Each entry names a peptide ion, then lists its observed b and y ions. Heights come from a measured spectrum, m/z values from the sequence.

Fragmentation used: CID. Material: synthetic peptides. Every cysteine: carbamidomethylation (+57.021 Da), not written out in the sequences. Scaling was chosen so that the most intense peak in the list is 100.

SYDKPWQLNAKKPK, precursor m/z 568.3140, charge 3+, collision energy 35
244.166 13 y2
250.681 2 y4²⁺
251.103 25 b2
286.200 2 y5²⁺
296.142 1 b5²⁺
343.221 3 y6²⁺
366.130 13 b3
372.261 7 y3
389.182 4 b6²⁺
399.763 3 y7²⁺
453.211 12 b7²⁺
494.225 10 b4
500.355 10 y4
509.753 7 b8²⁺
556.832 78 y9²⁺
571.393 1 y5
602.293 8 b10²⁺
605.359 57 y10²⁺
666.341 6 b11²⁺
669.406 34 y11²⁺
685.436 18 y6
726.920 100 y12²⁺
730.388 15 b12²⁺
777.357 6 b6
778.915 15 b13²⁺
798.520 10 y7
808.451 11 y13²⁺
905.415 12 b7
926.578 2 y8
1018.499 3 b8
1112.657 1 y9
1132.542 1 b9
1203.579 2 b10
1209.710 2 y10
1331.674 1 b11
1459.769 1 b12

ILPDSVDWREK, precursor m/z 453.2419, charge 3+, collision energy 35
147.113 1 y1
227.175 11 b2
276.155 1 y2
309.672 1 y4²⁺
324.228 1 b3
367.185 1 y5²⁺
432.257 1 y3
439.255 1 b4
460.235 1 y7²⁺
517.749 1 y8²⁺
526.287 1 b5
566.275 100 y9²⁺
618.336 1 y4
622.817 1 y10²⁺
625.356 1 b6
733.363 1 y5
740.383 1 b7
919.463 1 y7
1034.490 1 y8

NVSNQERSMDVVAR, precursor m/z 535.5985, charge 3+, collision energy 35
173.116 1 y3²⁺
175.119 1 y1
214.119 6 b2
222.650 1 y4²⁺
246.156 1 y2
280.164 1 y5²⁺
301.151 1 b3
345.224 1 y3
389.200 1 y7²⁺
414.702 1 b7²⁺
415.194 1 b4
444.293 2 y4
458.218 1 b8²⁺
467.250 1 y8²⁺
523.738 3 b9²⁺
543.252 1 b5
559.320 3 y5
581.251 1 b10²⁺
595.801 1 y10²⁺
630.786 1 b11²⁺
652.822 5 y11²⁺
672.295 1 b6
680.320 1 b12²⁺
690.360 1 y6
696.338 100 y12²⁺
715.838 1 b13²⁺
745.873 1 y13²⁺
777.392 1 y7
828.396 1 b7
915.428 1 b8
933.493 1 y8
1046.468 1 b9
1161.495 1 b10
1190.595 1 y10
1260.564 1 b11

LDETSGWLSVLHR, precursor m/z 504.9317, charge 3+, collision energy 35
175.119 2 y1
213.135 2 y3²⁺
229.118 16 b2
306.185 2 y5²⁺
312.178 3 y2
358.161 13 b3
362.727 3 y6²⁺
425.262 7 y3
455.767 3 y7²⁺
459.209 5 b4
484.277 11 y8²⁺
524.330 2 y4
527.793 12 y9²⁺
546.241 1 b5
578.317 27 y10²⁺
603.262 1 b6
611.362 8 y5
642.838 100 y11²⁺
669.838 1 b12²⁺
700.352 56 y12²⁺
724.446 3 y6
789.341 2 b7
902.425 1 b8
910.526 1 y7
967.547 1 y8
989.457 1 b9
1054.579 1 y9
1088.526 1 b10
1155.627 1 y10

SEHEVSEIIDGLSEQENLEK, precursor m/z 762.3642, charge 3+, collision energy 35
217.082 1 b2
242.095 8 b4²⁺
252.145 1 y4²⁺
276.155 7 y2
335.146 1 b6²⁺
354.141 1 b3
380.695 1 y6²⁺
389.239 10 y3
445.217 2 y7²⁺
456.209 8 b8²⁺
483.183 3 b4
488.733 8 y8²⁺
503.282 32 y4
512.751 8 b9²⁺
545.275 6 y9²⁺
570.264 14 b10²⁺
573.786 11 y10²⁺
582.252 7 b5
598.775 32 b11²⁺
631.299 10 y11²⁺
632.325 41 y5
655.317 33 b12²⁺
669.284 5 b6
687.841 9 y12²⁺
698.833 28 b13²⁺
744.383 30 y13²⁺
798.326 9 b7
827.384 30 b15²⁺
852.420 2 y15²⁺
889.426 36 y7
891.905 37 b16²⁺
901.955 2 y16²⁺
911.411 28 b8
948.927 40 b17²⁺
966.476 2 y17²⁺
976.458 83 y8
1005.469 64 b18²⁺
1024.495 20 b9
1069.990 100 b19²⁺
1089.542 5 y9
1099.527 1 y19²⁺
1139.521 12 b10
1146.564 8 y10
1196.543 19 b11
1261.591 8 y11
1309.627 7 b12
1374.675 1 y12
1396.659 1 b13
1525.702 1 b14
1653.760 1 b15
1782.803 1 b16

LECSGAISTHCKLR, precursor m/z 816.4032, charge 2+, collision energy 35
243.134 2 b2
288.203 3 y2
403.165 5 b3
416.298 9 y3
451.237 1 y7²⁺
490.197 2 b4
507.779 2 y8²⁺
543.298 2 y9²⁺
547.218 1 b5
571.809 10 y10²⁺
576.329 28 y4
608.758 1 b11²⁺
615.325 12 y11²⁺
618.255 10 b6
672.805 1 b12²⁺
695.340 71 y12²⁺
713.388 32 y5
729.347 2 b13²⁺
731.339 8 b7
759.861 13 y13²⁺
901.467 100 y7
919.419 1 b9
1014.551 44 y8
1056.478 8 b10
1085.588 11 y9
1142.610 19 y10
1216.509 4 b11
1229.642 15 y11
1344.604 5 b12
1389.673 6 y12
1457.688 6 b13
1518.715 1 y13

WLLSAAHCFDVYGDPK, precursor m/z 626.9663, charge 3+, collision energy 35
180.100 1 y3²⁺
208.611 1 y4²⁺
244.166 14 y2
290.142 1 y5²⁺
300.171 13 b2
339.676 1 y6²⁺
359.193 1 y3
390.214 1 b7²⁺
397.190 1 y7²⁺
413.255 3 b3
416.214 3 y4
470.229 1 b8²⁺
500.287 1 b4
543.763 2 b9²⁺
550.740 1 y9²⁺
571.324 2 b5
579.277 8 y5
601.277 6 b10²⁺
619.269 3 y10²⁺
642.361 1 b6
650.811 5 b11²⁺
654.788 5 y11²⁺
678.346 3 y6
690.306 3 y12²⁺
732.342 4 b12²⁺
733.822 27 y13²⁺
760.853 2 b13²⁺
779.420 1 b7
790.364 100 y14²⁺
793.373 2 y7
818.367 35 b14²⁺
846.906 11 y15²⁺
866.893 1 b15²⁺
939.451 1 b8
940.441 1 y8
1086.519 1 b9
1100.472 1 y9
1201.546 1 b10
1237.531 1 y10
1300.614 1 b11
1466.637 1 y13

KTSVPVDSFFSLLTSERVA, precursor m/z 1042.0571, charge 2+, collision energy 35
345.224 2 y3
416.250 9 b4
474.267 3 y4
481.253 4 b9²⁺
488.277 3 y9²⁺
513.303 21 b5
561.299 7 y5
598.303 5 b11²⁺
612.372 5 b6
635.346 4 y11²⁺
662.347 19 y6
711.387 4 b13²⁺
727.398 30 b7
736.375 1 y13²⁺
775.431 21 y7
805.427 3 b15²⁺
814.430 6 b8
834.436 8 y15²⁺
883.970 7 y16²⁺
888.515 8 y8
927.486 4 y17²⁺
947.999 11 b17²⁺
961.499 6 b9
975.547 19 y9
978.010 20 y18²⁺
997.533 55 b18²⁺
1108.567 4 b10
1122.615 13 y10
1195.599 1 b11
1269.684 9 y11
1308.683 6 b12
1356.716 53 y12
1421.767 7 b13
1471.743 16 y13
1522.815 2 b14
1570.811 5 y14
1609.847 1 b15
1667.864 100 y15
1738.890 4 b16
1766.932 4 y16
1853.964 7 y17
1955.012 3 y18

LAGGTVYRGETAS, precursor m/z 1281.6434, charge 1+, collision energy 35
400.219 1 b5
464.199 1 y5
499.287 2 b6
620.300 4 y6
662.351 2 b7
783.363 13 y7
818.452 47 b8
875.473 7 b9
882.432 7 y8
983.479 5 y9
1004.516 81 b10
1040.501 9 y10
1097.522 29 y11
1105.564 17 b11
1168.559 8 y12
1176.601 100 b12

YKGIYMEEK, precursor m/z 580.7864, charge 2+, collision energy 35
276.155 4 y2
292.166 16 b2
313.171 1 b5²⁺
349.187 2 b3
350.155 1 y5²⁺
378.691 1 b6²⁺
405.198 3 y3
435.207 1 y7²⁺
443.212 1 b7²⁺
462.271 6 b4
499.255 11 y8²⁺
507.734 2 b8²⁺
536.238 7 y4
625.334 3 b5
699.302 23 y5
756.375 3 b6
812.386 5 y6
869.407 100 y7
885.417 8 b7
997.502 2 y8
1014.460 7 b8